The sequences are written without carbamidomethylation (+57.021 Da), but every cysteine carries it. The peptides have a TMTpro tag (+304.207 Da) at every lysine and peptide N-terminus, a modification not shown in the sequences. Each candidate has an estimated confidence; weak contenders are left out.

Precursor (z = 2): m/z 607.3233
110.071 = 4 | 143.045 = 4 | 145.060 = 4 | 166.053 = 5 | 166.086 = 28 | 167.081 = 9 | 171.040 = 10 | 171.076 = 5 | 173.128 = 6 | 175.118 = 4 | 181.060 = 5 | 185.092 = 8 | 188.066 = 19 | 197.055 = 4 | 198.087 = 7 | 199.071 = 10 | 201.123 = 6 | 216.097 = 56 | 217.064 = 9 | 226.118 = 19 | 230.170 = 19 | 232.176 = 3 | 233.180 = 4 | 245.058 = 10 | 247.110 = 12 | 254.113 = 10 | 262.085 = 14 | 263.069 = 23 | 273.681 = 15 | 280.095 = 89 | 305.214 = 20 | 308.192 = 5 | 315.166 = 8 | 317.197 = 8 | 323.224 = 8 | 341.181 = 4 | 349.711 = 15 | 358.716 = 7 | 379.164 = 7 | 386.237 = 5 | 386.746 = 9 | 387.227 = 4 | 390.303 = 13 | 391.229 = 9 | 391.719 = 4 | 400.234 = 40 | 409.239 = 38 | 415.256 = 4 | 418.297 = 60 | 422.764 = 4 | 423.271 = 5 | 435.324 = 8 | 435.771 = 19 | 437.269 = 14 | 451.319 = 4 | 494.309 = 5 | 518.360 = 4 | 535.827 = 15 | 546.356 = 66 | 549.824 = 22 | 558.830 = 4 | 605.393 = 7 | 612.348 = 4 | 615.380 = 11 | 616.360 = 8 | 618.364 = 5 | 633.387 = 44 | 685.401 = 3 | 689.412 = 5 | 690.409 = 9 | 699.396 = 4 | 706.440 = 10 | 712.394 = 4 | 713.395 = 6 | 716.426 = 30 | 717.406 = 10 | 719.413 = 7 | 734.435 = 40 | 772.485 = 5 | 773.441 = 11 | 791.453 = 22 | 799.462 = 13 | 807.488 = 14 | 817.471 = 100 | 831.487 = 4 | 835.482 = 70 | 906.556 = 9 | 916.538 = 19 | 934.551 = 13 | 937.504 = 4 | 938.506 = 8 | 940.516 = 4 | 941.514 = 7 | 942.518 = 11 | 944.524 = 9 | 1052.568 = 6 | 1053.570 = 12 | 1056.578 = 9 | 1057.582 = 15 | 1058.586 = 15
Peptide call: LQSTTVM[Oxidation]N
Confidence in the match: high
Competing matches: none found
Chemical formula: C44[13C]7H89N11[15N]2O18S | Intensity explained: 53% | Source protein: Apolipoprotein B-100 (APOB, P04114) | Protein positions: 4542-4549 | Taxon: Homo sapiens | Observed mass: 1212.632 Da
Peak identities: {"internal TV-CO": 173.128, "internal TV": 201.123, "y2-CH4SO": 216.097, "internal VM[Oxidation]": 247.110, "y2-H2O": 262.085, "y2-NH3": 263.069, "y2": 280.095, "cleaved tag": 305.214, "y3-CH4SO": 315.166, "y3": 379.164, "a1": 390.303, "b1": 418.297, "a2": 518.360, "b2": 546.356, "a3": 605.393, "b3-H2O": 615.380, "b3-NH3": 616.360, "b3": 633.387, "a4": 706.440, "b4-H2O": 716.426, "b4-NH3": 717.406, "b4": 734.435, "a5": 807.488, "b5-H2O": 817.471, "b5": 835.482, "a6": 906.556, "b6-H2O": 916.538, "b6": 934.551}

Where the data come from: The sample originates from Homo sapiens. Enzyme: trypsin. Peptides were fragmented with HCD and the spectra were recorded on Orbitrap Exploris 480.